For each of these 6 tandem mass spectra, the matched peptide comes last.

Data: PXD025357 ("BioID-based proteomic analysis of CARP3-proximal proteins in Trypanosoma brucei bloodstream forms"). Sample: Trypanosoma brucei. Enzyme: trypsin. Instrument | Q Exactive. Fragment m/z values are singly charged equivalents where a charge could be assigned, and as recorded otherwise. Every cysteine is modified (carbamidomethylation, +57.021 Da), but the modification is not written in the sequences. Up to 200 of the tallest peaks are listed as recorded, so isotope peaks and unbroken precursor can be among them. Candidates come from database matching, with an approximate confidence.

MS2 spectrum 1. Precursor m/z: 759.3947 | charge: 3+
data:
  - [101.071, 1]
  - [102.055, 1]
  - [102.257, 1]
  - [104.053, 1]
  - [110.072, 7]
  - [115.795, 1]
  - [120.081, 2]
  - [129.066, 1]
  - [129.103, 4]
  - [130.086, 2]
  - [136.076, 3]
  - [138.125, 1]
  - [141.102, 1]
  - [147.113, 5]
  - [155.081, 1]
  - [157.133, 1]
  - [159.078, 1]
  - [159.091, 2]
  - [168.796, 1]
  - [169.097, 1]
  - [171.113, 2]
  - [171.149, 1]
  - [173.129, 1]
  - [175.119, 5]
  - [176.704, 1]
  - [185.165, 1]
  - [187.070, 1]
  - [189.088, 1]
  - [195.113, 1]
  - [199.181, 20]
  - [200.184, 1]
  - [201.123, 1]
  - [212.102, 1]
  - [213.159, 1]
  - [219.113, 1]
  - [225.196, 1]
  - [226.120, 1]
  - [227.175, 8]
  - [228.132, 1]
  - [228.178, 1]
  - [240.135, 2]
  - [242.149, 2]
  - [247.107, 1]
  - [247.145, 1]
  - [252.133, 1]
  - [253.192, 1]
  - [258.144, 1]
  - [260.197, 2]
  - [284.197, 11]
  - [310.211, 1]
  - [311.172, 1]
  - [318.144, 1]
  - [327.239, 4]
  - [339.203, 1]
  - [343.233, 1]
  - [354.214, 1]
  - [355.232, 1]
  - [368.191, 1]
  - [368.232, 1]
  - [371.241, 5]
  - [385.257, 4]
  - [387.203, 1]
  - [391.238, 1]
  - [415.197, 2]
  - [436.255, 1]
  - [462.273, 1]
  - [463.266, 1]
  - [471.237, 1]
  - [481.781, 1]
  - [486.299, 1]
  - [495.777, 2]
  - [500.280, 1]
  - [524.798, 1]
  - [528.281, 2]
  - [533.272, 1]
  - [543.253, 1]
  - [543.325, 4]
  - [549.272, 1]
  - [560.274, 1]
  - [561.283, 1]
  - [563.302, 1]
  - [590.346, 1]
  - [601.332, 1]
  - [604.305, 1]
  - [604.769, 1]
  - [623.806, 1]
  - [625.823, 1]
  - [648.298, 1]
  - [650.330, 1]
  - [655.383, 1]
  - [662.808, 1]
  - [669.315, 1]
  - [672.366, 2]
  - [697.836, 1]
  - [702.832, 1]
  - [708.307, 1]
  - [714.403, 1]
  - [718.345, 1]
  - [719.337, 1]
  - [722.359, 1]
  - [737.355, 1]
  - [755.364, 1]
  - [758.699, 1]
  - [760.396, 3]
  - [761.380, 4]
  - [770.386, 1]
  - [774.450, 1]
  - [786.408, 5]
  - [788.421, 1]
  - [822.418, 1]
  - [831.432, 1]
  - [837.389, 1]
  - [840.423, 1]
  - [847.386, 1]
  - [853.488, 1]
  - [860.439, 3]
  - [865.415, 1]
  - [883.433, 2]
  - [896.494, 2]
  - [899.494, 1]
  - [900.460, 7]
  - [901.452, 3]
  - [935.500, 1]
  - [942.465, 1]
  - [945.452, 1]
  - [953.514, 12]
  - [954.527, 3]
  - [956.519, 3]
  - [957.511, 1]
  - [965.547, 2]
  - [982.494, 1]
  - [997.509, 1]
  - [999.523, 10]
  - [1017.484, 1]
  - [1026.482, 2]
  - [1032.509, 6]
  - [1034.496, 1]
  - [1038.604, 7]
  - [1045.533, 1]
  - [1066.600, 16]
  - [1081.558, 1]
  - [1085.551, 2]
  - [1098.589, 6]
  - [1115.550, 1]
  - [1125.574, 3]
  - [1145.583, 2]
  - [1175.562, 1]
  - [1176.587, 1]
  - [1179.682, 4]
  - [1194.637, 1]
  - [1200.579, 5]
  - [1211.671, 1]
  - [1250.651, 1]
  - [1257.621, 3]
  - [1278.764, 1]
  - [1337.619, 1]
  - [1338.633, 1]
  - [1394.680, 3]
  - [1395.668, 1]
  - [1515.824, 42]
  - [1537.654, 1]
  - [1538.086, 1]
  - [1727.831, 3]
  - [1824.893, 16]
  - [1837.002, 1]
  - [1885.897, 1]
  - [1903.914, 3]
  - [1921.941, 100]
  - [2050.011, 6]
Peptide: LIGAPPGYIGHDEGGQLTEPVR
Match probability: 0.99
Modifications: none | Mass error: +1.1 ppm | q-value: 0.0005
Matched peaks:
ion	m/z
y18	1921.941
a2	199.181
y17	1824.893
b3	284.197
b2	227.175
immonium H	110.072
y20	2050.011
y1	175.119
y11	1200.579
y3	371.241
a4	327.239
y16	1727.831
immonium Y	136.076
y13	1394.680
y9	956.519
y18-18	1903.914
int(QL)	242.149
y10	1085.551
int(PPGY)	415.197
int(PPGYI)	528.281
int(IG)	171.113
int(PG)	155.081
y4	500.280
a2 iso1	200.184
immonium Q	101.071
int(AP)	169.097
y3-17	354.214
y5	601.332
int(PPG)	252.133
b4	355.232
b2 iso1	228.178
immonium E	102.055
int(GAP)	226.120
int(IGAP)	339.203
int(GA)	129.066
int(PGY)	318.144
y8	899.494
int(YIGH)	471.237
int(AP-28)	141.102
y6	714.403
y13^2	697.836
int(PP)	195.113
int(EG-28)	159.078
y12^2	669.315
int(EG)	187.070

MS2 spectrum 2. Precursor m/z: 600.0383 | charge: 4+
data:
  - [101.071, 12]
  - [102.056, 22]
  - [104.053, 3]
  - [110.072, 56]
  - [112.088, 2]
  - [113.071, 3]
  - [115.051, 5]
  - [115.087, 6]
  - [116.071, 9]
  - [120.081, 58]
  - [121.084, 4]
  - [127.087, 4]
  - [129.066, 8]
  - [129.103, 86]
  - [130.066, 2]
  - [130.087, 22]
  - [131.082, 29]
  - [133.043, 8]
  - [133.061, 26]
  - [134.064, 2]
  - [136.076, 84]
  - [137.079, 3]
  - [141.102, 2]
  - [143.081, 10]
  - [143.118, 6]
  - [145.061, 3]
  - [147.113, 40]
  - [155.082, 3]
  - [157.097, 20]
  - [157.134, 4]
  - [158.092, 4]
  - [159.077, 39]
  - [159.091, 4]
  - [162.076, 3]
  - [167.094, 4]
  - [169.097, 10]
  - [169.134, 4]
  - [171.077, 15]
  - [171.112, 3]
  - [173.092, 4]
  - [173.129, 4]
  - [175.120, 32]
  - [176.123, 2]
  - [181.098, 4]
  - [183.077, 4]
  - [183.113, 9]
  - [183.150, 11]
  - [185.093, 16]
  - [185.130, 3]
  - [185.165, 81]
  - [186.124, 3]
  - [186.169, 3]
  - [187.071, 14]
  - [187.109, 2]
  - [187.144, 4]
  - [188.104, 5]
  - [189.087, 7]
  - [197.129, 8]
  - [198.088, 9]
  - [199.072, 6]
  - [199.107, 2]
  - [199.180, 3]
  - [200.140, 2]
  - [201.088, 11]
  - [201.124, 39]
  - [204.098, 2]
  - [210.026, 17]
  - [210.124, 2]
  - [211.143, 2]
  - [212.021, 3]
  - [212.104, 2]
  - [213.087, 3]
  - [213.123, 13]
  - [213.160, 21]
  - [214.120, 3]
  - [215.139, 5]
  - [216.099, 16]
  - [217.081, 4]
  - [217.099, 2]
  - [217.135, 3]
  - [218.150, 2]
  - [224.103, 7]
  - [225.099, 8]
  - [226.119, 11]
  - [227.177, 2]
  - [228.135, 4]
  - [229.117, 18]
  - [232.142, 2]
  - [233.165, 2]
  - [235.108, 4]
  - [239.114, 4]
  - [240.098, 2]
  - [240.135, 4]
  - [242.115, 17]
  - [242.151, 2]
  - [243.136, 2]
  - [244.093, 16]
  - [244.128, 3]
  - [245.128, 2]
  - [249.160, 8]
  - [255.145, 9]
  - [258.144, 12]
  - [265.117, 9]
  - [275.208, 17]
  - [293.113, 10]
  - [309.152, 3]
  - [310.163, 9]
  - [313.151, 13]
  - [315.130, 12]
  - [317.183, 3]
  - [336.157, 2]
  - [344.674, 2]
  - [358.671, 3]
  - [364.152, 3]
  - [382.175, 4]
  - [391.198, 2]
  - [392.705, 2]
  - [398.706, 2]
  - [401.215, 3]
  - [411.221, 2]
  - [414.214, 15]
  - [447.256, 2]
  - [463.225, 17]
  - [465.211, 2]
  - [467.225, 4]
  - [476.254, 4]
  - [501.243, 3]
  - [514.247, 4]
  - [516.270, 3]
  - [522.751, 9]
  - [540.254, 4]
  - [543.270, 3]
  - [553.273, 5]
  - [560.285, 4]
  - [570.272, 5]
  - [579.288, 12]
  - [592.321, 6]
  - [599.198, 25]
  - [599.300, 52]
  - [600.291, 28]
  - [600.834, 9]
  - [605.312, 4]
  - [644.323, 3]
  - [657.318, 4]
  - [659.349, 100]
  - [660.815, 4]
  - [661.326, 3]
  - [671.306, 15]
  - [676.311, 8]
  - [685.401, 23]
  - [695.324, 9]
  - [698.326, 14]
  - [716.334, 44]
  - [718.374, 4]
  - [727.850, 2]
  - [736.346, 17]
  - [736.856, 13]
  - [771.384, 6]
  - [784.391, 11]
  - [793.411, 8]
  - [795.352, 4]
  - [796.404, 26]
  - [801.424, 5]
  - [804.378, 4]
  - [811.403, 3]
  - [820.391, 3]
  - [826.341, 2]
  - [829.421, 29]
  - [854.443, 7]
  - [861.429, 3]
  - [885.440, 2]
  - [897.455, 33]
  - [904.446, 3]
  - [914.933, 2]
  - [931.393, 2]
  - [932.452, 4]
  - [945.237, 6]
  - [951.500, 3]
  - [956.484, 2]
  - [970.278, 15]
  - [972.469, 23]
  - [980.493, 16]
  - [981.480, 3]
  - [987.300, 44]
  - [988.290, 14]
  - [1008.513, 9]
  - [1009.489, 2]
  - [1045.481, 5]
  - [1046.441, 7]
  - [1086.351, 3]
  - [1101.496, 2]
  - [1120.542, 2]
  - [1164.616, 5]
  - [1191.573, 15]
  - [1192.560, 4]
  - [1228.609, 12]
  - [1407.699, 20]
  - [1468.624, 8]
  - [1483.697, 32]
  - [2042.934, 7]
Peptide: SAVPSGASTGVYEACELRDGDKK
Match probability: 0.90
Modifications: only the fixed ones | Mass error: -1.5 ppm | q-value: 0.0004
Matched peaks:
ion	m/z
y1-18	129.103
immonium Y	136.076
y1	147.113
b2	159.077
y12	1483.697
a2	131.082
immonium E	102.056
y1-17	130.087
y2	275.208
y10	1191.573
b3	258.144
immonium C(cam)	133.043
y19	2042.934
b8	657.318
y6^3	240.135
y6	718.374
y11^2	660.815
immonium Y iso1	137.079
y14^2	820.391
y9	1120.542
y4	447.256
y3-17^2	187.109
immonium R-17	112.088

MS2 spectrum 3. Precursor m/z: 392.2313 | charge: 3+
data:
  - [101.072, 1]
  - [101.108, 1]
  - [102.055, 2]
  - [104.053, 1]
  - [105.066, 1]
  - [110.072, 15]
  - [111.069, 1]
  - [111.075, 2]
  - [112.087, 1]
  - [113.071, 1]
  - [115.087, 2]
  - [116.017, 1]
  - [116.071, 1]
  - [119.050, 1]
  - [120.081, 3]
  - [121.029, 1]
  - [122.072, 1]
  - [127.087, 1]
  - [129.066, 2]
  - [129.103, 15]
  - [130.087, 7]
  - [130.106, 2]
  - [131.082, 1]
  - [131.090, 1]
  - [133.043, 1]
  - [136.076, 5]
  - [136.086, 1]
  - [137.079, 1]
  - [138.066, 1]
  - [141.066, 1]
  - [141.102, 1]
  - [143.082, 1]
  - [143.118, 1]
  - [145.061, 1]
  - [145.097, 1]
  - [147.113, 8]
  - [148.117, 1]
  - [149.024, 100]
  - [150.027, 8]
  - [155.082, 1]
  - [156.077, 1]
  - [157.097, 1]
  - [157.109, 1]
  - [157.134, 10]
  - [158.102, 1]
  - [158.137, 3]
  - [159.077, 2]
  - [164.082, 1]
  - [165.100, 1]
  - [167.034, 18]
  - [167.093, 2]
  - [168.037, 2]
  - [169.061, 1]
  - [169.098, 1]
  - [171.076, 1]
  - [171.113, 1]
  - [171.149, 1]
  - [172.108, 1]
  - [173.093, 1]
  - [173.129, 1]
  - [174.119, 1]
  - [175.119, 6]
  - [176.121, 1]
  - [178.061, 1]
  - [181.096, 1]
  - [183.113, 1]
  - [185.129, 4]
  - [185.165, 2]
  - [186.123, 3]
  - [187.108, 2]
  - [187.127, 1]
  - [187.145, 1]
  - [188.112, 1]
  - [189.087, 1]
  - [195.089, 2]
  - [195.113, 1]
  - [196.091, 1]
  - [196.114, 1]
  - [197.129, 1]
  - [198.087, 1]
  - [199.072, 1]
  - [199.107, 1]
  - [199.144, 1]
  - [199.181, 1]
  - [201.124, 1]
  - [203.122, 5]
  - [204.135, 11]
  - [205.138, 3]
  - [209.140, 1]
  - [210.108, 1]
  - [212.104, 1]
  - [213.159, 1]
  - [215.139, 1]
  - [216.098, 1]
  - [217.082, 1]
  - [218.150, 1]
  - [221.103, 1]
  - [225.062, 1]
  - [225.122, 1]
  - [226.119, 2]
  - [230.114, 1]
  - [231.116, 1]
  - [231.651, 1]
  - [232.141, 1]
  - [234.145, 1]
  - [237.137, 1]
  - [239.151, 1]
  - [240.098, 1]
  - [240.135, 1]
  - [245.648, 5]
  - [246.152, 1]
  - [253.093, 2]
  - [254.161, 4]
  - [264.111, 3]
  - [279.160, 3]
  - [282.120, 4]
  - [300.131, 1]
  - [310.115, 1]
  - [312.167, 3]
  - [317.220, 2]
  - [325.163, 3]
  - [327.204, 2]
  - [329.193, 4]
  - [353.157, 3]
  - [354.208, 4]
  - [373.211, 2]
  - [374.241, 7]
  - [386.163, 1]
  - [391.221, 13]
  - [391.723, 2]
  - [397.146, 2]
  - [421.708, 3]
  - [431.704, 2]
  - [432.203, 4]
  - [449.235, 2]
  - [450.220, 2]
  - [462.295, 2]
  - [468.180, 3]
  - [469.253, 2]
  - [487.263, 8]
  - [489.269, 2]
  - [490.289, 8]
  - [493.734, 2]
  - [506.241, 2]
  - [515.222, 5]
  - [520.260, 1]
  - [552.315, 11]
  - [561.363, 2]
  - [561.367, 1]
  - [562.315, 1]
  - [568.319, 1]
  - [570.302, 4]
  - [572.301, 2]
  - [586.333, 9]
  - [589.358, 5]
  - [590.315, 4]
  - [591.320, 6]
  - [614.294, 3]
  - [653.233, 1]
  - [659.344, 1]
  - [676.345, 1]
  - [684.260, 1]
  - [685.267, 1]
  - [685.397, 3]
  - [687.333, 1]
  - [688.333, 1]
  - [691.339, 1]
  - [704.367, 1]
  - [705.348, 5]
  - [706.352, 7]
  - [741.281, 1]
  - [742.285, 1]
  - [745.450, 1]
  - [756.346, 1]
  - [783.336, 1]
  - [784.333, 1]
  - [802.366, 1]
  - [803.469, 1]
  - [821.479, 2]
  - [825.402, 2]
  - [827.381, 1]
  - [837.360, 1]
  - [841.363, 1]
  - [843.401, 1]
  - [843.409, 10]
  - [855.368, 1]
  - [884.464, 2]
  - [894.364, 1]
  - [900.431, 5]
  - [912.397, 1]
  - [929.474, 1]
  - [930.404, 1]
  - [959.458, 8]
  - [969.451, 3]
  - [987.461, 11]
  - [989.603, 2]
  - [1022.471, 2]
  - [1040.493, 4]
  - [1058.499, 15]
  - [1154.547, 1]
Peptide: RPHVVVGTPGR
Match probability: 0.99
Modifications: none | Mass error: -0.9 ppm | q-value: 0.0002
Matched peaks:
ion	m/z
immonium H	110.072
y6	586.333
b4	490.289
y5	487.263
y1	175.119
b4^2	245.648
b5	589.358
y3	329.193
b2	254.161
y7	685.397
y3-17	312.167
a5	561.363
a4	462.295
b3-18^2	187.108
b3-18	373.211
y5-18	469.253
immonium H iso1	111.075
b3^2	196.114
b4^2 iso1	246.152
y6-18	568.319
immonium R-17	112.087
y3^2	165.100
y1-18	157.109
b7	745.450
b2-17	237.137
y1 iso1	176.121
y2	232.141

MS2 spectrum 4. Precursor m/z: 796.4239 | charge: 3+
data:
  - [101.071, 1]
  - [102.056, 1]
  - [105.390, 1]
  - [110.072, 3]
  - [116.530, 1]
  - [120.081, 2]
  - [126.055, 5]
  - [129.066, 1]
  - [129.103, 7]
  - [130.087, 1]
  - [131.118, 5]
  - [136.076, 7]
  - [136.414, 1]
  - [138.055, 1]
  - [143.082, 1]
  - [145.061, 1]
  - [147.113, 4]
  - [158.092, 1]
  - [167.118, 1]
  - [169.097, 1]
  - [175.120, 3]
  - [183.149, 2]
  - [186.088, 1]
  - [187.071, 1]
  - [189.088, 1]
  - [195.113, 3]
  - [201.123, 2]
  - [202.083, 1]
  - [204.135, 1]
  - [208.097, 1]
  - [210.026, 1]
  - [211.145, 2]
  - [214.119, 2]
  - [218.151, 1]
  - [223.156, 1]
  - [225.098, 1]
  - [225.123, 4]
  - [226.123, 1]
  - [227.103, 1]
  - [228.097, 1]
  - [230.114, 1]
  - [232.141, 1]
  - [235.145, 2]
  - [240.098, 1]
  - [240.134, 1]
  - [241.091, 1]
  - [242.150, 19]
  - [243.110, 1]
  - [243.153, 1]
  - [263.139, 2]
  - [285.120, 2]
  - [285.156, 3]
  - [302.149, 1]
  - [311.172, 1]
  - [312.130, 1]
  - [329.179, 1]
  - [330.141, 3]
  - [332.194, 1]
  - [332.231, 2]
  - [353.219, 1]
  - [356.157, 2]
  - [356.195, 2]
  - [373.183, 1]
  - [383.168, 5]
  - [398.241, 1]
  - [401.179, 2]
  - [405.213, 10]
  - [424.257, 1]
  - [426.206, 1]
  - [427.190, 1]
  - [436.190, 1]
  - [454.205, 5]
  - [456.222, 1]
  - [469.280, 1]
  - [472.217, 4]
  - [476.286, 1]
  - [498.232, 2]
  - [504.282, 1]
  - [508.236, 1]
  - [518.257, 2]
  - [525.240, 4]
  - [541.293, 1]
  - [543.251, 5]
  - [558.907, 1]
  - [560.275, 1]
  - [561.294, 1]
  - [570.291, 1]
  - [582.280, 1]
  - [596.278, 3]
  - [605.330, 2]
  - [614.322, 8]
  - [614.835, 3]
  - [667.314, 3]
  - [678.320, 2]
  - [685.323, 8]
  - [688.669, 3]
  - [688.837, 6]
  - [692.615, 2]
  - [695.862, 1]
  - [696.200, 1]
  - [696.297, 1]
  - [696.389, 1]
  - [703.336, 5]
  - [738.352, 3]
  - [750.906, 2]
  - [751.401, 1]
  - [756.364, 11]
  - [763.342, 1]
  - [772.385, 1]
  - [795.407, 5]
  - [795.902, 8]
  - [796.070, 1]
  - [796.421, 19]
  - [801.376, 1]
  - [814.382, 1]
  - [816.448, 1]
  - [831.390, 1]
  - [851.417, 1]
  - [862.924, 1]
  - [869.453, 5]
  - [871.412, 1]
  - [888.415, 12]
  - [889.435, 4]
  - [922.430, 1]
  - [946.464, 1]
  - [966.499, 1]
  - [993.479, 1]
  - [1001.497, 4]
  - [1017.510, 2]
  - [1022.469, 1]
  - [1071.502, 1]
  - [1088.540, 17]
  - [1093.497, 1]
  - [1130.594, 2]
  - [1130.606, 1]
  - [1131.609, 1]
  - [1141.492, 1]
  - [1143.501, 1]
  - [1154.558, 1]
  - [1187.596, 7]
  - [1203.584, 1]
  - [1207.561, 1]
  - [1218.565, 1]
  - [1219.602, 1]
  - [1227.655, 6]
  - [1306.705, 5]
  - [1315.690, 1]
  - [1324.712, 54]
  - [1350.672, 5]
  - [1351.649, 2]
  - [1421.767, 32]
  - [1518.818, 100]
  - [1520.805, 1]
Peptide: SGGGAAAAAAALPPPPPISEEKDKGK
Match probability: 0.99
Modifications: none | Mass error: +0.3 ppm | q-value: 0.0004
Matched peaks:
ion	m/z
y14	1518.818
y12	1324.712
y13	1421.767
p^3	796.421
b11	756.364
b10	685.323
y1-18	129.103
y11	1227.655
y12-18	1306.705
b12	869.453
b6-18	383.168
b7-18	454.205
b8	543.251
b8-18	525.240
y1	147.113
b7	472.217
int(PP)	195.113
b10-18	667.314
b5	330.141
b11-18	738.352
int(AAAA)	285.156
b9-18	596.278
int(AAA)	214.119
b6	401.179
y3	332.231
int(LP)	211.145
y14-18^2	750.906
int(IS)	201.123
y11-18^2	605.330
int(LP-28)	183.149
int(GA-28)	101.071
y14-18^2 iso1	751.401
y15^2	816.448
y10	1130.606
y1-17	130.087
int(GGA)	186.088
a6	373.183
int(PP-28)	167.118
int(AALP)	353.219
b5-18	312.130
int(AA)	143.082
y2	204.135
a5	302.149
b13	966.499
b3	202.083
b2	145.061
immonium E	102.056
y10 iso1	1131.609
int(GGGA)	243.110
int(GA)	129.066
b4-18	241.091

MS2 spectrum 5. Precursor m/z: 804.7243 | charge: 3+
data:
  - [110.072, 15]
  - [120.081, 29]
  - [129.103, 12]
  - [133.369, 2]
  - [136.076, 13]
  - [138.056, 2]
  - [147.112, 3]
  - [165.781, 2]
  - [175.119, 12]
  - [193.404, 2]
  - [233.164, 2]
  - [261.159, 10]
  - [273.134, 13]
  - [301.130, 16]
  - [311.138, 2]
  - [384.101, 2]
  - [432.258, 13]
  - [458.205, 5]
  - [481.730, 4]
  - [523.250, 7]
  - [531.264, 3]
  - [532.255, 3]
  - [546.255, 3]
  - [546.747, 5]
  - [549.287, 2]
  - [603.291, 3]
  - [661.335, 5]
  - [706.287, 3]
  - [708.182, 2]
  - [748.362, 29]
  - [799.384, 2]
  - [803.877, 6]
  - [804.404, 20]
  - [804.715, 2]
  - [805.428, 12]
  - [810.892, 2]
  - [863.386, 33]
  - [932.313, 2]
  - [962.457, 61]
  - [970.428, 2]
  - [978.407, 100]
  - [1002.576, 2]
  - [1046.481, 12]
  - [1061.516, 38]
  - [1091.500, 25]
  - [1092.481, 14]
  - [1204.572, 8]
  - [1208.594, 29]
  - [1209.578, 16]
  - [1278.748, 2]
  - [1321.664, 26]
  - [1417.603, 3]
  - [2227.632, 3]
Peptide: HYYQNTNGIIFVVDSNDKER
Match probability: 0.99
Modifications: none | Mass error: +0.2 ppm | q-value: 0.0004
Matched peaks:
ion	m/z
b8	978.407
y8	962.457
y9	1061.516
y7	863.386
immonium F	120.081
y6	748.362
y10	1208.594
y11	1321.664
b9	1091.500
b2	301.130
immonium H	110.072
a2	273.134
y3	432.258
immonium Y	136.076
b18-17^2	1046.481
y1	175.119
int(IF)	261.159
b10	1204.572
y5	661.335
y8^2	481.730
b9^2	546.255
y9^2	531.264
b5	706.287
int(IF-28)	233.164

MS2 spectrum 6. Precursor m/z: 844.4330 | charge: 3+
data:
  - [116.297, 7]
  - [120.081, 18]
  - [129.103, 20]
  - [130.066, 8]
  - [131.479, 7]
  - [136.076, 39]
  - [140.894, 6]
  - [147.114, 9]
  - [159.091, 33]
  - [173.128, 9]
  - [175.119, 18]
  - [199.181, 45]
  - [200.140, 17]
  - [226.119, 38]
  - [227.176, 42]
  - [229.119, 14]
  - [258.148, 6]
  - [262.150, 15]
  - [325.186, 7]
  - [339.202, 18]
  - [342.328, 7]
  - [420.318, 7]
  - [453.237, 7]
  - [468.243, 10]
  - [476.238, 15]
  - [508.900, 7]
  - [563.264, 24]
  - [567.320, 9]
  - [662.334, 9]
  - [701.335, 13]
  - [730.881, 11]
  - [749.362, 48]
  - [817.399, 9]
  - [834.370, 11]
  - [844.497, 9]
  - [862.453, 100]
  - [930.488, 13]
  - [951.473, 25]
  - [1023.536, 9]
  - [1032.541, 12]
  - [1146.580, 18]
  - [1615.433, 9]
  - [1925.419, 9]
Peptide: GVPQIEVTFDLDANGILSVSAEEK
Match probability: 0.90
Modifications: none | Mass error: -1.2 ppm | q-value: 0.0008
Matched peaks:
ion	m/z
y8	862.453
y7	749.362
y5	563.264
a2	129.103
y11	1146.580
immonium F	120.081
int(PQI)	339.202
y4	476.238
y10	1032.541
int(PQIE)	468.243
y6	662.334
y1	147.114
y2-17^2	130.066
int(VPQ)	325.186
y2-18	258.148